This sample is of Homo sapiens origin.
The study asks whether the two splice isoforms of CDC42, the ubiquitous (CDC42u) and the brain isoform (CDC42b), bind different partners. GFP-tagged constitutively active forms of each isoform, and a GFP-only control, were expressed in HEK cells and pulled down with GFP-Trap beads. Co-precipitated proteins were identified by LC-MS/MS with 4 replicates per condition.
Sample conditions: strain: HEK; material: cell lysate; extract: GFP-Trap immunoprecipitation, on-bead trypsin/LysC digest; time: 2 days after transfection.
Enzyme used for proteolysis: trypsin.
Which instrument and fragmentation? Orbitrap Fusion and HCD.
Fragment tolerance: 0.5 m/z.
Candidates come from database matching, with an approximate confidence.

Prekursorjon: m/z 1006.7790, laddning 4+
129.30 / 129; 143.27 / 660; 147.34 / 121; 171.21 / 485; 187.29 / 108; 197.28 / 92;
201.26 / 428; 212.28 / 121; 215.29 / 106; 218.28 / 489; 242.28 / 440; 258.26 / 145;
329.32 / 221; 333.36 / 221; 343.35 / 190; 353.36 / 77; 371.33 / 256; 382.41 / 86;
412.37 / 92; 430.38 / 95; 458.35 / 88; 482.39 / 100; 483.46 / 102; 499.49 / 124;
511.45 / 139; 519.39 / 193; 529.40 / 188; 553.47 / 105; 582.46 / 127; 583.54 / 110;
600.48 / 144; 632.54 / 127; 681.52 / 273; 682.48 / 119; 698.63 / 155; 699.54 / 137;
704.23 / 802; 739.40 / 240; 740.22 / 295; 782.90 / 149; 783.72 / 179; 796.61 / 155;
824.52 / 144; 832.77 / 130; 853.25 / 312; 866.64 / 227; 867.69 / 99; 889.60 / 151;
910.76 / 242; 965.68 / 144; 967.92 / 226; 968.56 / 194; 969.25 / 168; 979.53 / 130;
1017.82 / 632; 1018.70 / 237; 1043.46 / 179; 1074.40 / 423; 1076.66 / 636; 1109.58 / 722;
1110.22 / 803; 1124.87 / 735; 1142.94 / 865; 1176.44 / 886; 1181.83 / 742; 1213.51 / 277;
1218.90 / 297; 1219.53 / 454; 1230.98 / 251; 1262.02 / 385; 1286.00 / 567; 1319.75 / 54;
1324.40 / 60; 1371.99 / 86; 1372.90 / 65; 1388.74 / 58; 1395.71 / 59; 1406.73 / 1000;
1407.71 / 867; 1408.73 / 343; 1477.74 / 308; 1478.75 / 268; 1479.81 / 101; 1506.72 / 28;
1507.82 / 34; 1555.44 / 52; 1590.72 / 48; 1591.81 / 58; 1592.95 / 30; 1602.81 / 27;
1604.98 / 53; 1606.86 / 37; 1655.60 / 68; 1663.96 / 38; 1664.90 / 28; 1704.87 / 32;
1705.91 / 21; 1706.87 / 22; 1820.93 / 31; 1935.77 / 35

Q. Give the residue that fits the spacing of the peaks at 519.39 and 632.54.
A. The difference is 113.15, which corresponds to leucine or isoleucine (L/I), residue mass 113.08.

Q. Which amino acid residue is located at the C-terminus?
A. K (lysine).

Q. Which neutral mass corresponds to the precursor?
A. The neutral mass is 4023.087 Da, from (m/z − 1.00728) × 4.

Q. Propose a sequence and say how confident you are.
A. GIAEQTVVTLRNPNAVLTLVDDNLAPEYQKELWDAK
Chance of being right: 99%
Also possible: none

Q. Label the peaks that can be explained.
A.
143.27	a2
147.34	y1
171.21	b2
201.26	y2-17
218.28	y2
242.28	b3
333.36	y3
353.36	b4-18
371.33	b4
482.39	b5-17
499.49	b5
519.39	y4
582.46	b6-18
600.48	b6
632.54	y5
681.52	b7-18 or b13-18^2
704.23	y11^2
739.40	y12^2
832.77	b16^2
853.25	y14^2
889.60	y7
910.76	y15^2
1017.82	y8 or y17^2
1074.40	y18^2
1076.66	y28^3
1109.58	y29^3
1124.87	y19^2
1176.44	y31^3
1218.90	y32^3
1230.98	y21^2
1262.02	y33^3
1371.99	y24^2
1388.74	y11-18
1406.73	y11
1407.71	y11 13C
1477.74	y12
1478.75	y12 13C
1506.72	y26^2
1604.98	y28-18^2
1663.96	b16
1664.90	b16 13C
1704.87	y14
1705.91	y14 13C

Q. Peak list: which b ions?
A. b2, b3, b4, b5, b6 and b16.